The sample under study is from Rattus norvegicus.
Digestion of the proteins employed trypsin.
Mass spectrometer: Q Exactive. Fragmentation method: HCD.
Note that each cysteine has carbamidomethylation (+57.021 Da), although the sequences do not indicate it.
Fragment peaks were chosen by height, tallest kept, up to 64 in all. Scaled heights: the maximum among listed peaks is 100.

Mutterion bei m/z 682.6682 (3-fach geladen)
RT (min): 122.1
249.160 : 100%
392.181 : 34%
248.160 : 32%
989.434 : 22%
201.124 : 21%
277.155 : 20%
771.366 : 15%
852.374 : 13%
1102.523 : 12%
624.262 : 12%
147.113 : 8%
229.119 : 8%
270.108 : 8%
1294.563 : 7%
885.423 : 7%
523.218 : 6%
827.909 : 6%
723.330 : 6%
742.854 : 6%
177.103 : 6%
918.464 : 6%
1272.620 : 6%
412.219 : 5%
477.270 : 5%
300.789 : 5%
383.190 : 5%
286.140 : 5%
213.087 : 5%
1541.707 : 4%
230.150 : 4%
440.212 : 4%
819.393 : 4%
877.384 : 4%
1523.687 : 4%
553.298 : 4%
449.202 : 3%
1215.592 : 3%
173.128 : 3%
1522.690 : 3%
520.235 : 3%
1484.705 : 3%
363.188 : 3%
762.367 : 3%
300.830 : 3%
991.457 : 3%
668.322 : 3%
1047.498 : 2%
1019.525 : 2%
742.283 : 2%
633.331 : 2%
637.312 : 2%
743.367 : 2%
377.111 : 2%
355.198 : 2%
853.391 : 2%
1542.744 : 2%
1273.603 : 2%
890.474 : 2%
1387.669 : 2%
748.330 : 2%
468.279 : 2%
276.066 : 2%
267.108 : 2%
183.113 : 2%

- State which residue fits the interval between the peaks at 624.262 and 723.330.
  The separation is 99.068, consistent with valine (V) at residue mass 99.068.

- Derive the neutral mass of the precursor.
  Neutral mass = 3 × (m/z − 1.00728) = 2044.983 Da.

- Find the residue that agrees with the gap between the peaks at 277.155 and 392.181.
  Gap 115.026: aspartate (D), residue mass 115.027.

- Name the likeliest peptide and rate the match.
  #1 YIDIGPN[+0.9840]GLLHEVTCDTK (0.95)

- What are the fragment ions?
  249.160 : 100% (a2)
392.181 : 34% (b3)
248.160 : 32% (y2)
989.434 : 22% (y8)
201.124 : 21% (int(VT))
277.155 : 20% (b2)
771.366 : 15% (y14++)
852.374 : 13% (y7)
1102.523 : 12% (y9)
624.262 : 12% (y5)
147.113 : 8% (y1)
229.119 : 8% (int(ID))
270.108 : 8% (int(GPN[+0.9840]))
1294.563 : 7% (?)
885.423 : 7% (y16++)
523.218 : 6% (y4)
827.909 : 6% (y15++)
723.330 : 6% (y6)
742.854 : 6% (y13++)
177.103 : 6% (?)
918.464 : 6% (?)
1272.620 : 6% (y11)
412.219 : 5% (?)
477.270 : 5% (?)
300.789 : 5% (?)
383.190 : 5% (int(DIGP))
286.140 : 5% (int(DIG))
213.087 : 5% (int(PN[+0.9840]))
1541.707 : 4% (y14)
230.150 : 4% (y2-H2O)
440.212 : 4% (?)
819.393 : 4% (y15-NH3++)
877.384 : 4% (?)
1523.687 : 4% (?)
553.298 : 4% (?)
449.202 : 3% (?)
1215.592 : 3% (y10)
173.128 : 3% (int(VT-CO))
1522.690 : 3% (?)
520.235 : 3% (?)
1484.705 : 3% (y13)
363.188 : 3% (y3)
762.367 : 3% (y14-H2O++)
300.830 : 3% (?)
991.457 : 3% (?)
668.322 : 3% (?)
1047.498 : 2% (?)
1019.525 : 2% (?)
742.283 : 2% (?)
633.331 : 2% (int(PN[+0.9840]GLLH))
637.312 : 2% (?)
743.367 : 2% (?)
377.111 : 2% (int(TCD))
355.198 : 2% (?)
853.391 : 2% (?)
1542.744 : 2% (?)
1273.603 : 2% (?)
890.474 : 2% (?)
1387.669 : 2% (?)
748.330 : 2% (?)
468.279 : 2% (?)
276.066 : 2% (int(CD))
267.108 : 2% (int(HE))
183.113 : 2% (int(VT-H2O))

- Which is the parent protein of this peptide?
  Cytochrome P450 2C13, male-specific (Cyp2c13, P20814), residues 358 to 375.

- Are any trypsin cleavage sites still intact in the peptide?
  Missed cleavages: none.

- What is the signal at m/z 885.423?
  m/z 885.423 corresponds to y16++, i.e. the last 16 residues (DIGPNGLLHEVTCDTK), charge 2+.